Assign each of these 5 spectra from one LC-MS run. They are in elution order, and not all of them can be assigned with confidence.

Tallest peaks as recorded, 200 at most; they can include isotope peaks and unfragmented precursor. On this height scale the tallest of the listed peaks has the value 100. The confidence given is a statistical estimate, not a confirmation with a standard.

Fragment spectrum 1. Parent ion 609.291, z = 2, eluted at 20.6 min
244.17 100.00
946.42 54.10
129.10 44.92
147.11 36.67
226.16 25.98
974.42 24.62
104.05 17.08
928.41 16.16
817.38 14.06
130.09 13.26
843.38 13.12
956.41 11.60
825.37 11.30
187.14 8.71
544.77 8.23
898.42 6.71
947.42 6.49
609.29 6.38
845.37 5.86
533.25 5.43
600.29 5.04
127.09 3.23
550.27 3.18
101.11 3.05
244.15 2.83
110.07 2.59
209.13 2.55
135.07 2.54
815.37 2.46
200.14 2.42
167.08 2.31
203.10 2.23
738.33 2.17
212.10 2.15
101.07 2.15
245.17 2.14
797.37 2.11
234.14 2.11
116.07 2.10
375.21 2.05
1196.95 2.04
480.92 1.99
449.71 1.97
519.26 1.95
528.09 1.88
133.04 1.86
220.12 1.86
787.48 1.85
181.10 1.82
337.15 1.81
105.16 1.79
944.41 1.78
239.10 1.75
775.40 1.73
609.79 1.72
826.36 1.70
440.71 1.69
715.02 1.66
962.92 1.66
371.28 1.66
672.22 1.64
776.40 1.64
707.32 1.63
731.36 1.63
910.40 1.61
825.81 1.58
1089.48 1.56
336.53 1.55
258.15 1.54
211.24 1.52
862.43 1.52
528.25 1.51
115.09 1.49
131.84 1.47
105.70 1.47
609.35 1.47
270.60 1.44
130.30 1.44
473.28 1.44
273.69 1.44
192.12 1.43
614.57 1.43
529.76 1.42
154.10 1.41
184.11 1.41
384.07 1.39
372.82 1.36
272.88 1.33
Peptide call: EPQRGMGSMPK, 99%
Modifications: none
Share of listed intensity explained: 72%
Bond coverage: 6 of 10
Protein's organism: Mus musculus
Precursor neutral mass: 1216.567 Da
Residues the ladder does not order: P2-R4, G5-M6, G7-S8
Fragment annotation: 101.07 = Imm-Q; 101.11 = Imm-K; 104.05 = Imm-M; 129.10 = y1-H2O; 130.09 = y1-NH3; 147.11 = y1; 226.16 = y2-H2O; 244.17 = y2; 245.17 = y2 iso1; 337.15 = b3-H2O; 375.21 = y3; 519.26 = y5; 544.77 = y10(2+); 550.27 = b5-H2O; 600.29 = parent-H2O(2+); 609.29 = parent(2+); 609.79 = parent(2+) iso1; 707.32 = y7; 738.33 = b7-H2O; 825.37 = b8-H2O; 843.38 = b8; 946.42 = a9; 947.42 = a9 iso1; 956.41 = b9-H2O; 974.42 = b9

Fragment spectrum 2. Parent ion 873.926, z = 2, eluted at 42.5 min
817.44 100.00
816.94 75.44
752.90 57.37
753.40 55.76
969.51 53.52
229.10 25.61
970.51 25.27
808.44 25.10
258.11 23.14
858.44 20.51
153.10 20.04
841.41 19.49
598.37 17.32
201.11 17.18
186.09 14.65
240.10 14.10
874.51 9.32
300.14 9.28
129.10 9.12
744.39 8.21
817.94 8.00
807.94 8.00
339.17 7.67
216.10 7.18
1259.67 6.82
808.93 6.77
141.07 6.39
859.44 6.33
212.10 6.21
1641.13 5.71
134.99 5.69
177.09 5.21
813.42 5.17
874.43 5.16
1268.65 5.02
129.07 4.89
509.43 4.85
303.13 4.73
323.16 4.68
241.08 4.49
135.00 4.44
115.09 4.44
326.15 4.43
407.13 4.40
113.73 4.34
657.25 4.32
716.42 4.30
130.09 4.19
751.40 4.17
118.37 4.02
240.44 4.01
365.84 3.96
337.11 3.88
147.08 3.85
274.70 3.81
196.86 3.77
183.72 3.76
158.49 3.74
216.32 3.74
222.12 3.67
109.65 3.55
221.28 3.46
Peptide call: GGAADARELKPMASGASSA, 90%
Modifications: none
Share of listed intensity explained: 16%
Bond coverage: 5 of 18
Protein's organism: Mus musculus
Precursor neutral mass: 1745.837 Da
Residues the ladder does not order: G1-A3, A4-L9, P11-A13, S14-S17, S18-A19
Fragment annotation: 177.09 = y2; 186.09 = b3; 813.42 = a9; 841.41 = b9; 969.51 = b10; 970.51 = b10 iso1; 1268.65 = b13

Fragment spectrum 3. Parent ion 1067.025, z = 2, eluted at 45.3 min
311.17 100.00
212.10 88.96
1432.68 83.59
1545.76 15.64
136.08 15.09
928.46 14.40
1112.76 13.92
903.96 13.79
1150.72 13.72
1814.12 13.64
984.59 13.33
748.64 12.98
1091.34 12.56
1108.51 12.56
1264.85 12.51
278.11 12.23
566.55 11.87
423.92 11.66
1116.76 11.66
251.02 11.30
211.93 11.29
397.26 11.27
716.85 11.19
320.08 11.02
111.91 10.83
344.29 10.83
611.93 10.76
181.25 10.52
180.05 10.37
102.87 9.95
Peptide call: YNPNVLPVQC[Carbamidomethyl]TGKRDEDK, 60%
Precursor neutral mass: 2132.035 Da
Fragment annotation: 136.08 = Imm-Y; 278.11 = b2; 311.17 = PNV internal; 716.85 = y12(2+); 928.46 = y16(2+); 1108.51 = y9; 1432.68 = y12; 1545.76 = y13

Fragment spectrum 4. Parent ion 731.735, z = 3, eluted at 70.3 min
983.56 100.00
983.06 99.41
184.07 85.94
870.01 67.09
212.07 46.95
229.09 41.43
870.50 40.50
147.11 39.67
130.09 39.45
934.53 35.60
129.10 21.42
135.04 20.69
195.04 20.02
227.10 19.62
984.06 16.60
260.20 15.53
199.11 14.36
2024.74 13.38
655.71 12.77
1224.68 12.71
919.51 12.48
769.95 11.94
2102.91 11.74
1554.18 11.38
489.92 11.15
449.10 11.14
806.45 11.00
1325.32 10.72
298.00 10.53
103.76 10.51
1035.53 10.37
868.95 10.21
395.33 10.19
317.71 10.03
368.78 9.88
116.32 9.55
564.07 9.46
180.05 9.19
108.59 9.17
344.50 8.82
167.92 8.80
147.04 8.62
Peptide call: NNPESLPQHFRRGTLSVLK, 90%
Modifications: none
Share of listed intensity explained: 59%
Bond coverage: 6 of 18
Protein's organism: Mus musculus
Precursor neutral mass: 2192.183 Da
Residues the ladder does not order: S5-L6, P7-V17
Fragment annotation: 129.10 = y1-H2O; 130.09 = y1-NH3; 147.11 = y1; 199.11 = PE-CO internal; 212.07 = b2-NH3; 227.10 = PE internal; 229.09 = b2; 260.20 = y2; 655.71 = y17(3+); 769.95 = y13(2+); 870.01 = y15(2+); 934.53 = y16(2+); 983.06 = y17(2+); 983.56 = y17(2+) iso1; 984.06 = y17(2+) iso2

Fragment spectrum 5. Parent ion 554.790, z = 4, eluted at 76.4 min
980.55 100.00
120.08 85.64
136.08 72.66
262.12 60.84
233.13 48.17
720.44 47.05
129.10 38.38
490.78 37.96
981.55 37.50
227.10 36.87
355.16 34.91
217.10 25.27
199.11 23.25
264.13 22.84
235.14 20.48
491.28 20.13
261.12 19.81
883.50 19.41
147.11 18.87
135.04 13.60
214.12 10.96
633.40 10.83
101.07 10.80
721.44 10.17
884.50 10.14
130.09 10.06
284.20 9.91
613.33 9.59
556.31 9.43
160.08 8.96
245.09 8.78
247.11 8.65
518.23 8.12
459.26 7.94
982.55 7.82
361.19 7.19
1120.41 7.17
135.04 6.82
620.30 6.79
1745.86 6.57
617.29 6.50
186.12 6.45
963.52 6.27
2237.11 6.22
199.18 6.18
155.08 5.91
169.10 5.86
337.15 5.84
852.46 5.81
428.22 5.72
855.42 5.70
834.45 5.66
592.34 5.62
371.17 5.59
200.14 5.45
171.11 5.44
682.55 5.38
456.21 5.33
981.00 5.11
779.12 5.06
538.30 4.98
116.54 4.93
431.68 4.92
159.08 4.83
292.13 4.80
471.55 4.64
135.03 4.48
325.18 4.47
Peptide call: FNVSATPEQYVPYSTTRKK, 90%
Modifications: none
Share of listed intensity explained: 79%
Bond coverage: 8 of 18
Protein's organism: Mus musculus
Precursor neutral mass: 2215.131 Da
Residues the ladder does not order: F1-N2, S4-T6, P7-V11, T15-K18
Fragment annotation: 101.07 = Imm-Q; 120.08 = Imm-F; 129.10 = y1-H2O; 130.09 = y1-NH3; 136.08 = Imm-Y; 147.11 = y1; 159.08 = SA internal; 171.11 = TP-CO internal; 186.12 = NV-CO internal; 199.11 = TP internal; 214.12 = NV internal; 227.10 = PE internal; 233.13 = PY-CO internal; 245.09 = b2-NH3; 261.12 = PY internal; 262.12 = b2; 264.13 = QY-CO internal; 292.13 = QY internal; 337.15 = PEQ-H2O internal; 355.16 = PEQ internal; 361.19 = b3; 456.21 = TPEQ internal; 490.78 = y8(2+); 491.28 = y8(2+) iso1; 518.23 = PEQY internal; 613.33 = y10-NH3(2+); 617.29 = PEQYV internal; 620.30 = b6; 633.40 = y5; 720.44 = y6; 721.44 = y6 iso1; 883.50 = y7; 884.50 = y7 iso1; 963.52 = y8-NH3; 980.55 = y8; 981.55 = y8 iso1; 982.55 = y8 iso2

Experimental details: The specimen is from Mus musculus. Epithelial cells were lysed in boiling SDS buffer, digested with LysC by FASP and fractionated by SAX into pH fractions. Mucus samples were prepared by FASP with guanidinium chloride. Analysis was by nanoLC-MS/MS on a Q Exactive. Experimental condition: fraction: SAX fraction pH 11. Fragmentation: HCD.